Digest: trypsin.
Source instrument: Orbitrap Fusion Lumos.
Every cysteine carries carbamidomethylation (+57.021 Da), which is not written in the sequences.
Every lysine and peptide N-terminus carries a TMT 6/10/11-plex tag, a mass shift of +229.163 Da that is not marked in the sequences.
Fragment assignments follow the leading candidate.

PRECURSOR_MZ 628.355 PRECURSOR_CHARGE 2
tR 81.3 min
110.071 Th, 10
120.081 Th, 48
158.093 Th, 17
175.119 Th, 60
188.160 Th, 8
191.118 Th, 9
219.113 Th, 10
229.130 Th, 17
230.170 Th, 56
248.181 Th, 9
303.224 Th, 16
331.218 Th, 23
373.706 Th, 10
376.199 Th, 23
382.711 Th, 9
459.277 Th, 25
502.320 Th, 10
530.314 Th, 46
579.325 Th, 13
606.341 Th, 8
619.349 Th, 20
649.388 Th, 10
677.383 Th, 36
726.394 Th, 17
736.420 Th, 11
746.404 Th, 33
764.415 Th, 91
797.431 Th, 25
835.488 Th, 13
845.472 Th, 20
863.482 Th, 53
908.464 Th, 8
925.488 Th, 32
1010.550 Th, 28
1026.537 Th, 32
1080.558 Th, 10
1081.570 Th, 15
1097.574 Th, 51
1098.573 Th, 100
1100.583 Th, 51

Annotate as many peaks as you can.
120.081 is imm F | 158.093 is y1-NH3 | 175.119 is y1 | 191.118 is AF-CO internal | 219.113 is AF internal | 229.130 is y2-NH3 | 230.170 is tag ion | 303.224 is a1 | 331.218 is b1 | 376.199 is y3-NH3 | 459.277 is b2 | 502.320 is a3 | 530.314 is b3 | 579.325 is y5 | 619.349 is precursor-H2O²⁺ | 649.388 is a4 | 677.383 is b4 | 726.394 is y6 | 736.420 is a5 | 746.404 is b5-H2O | 764.415 is b5 | 797.431 is y7 | 835.488 is a6 | 845.472 is b6-H2O | 863.482 is b6 | 908.464 is y8-NH3 | 925.488 is y8 | 1010.550 is b7

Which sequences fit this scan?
{"TQAFSVFAR": "high"}

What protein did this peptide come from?
Sushi domain-containing protein (A0ABI7W889), residues 44 to 52.

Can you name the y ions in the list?
y1, y5, y6, y7 and y8.

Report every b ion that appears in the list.
b1, b2, b3, b4, b5, b6 and b7.

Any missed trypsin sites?
Missed sites: 0.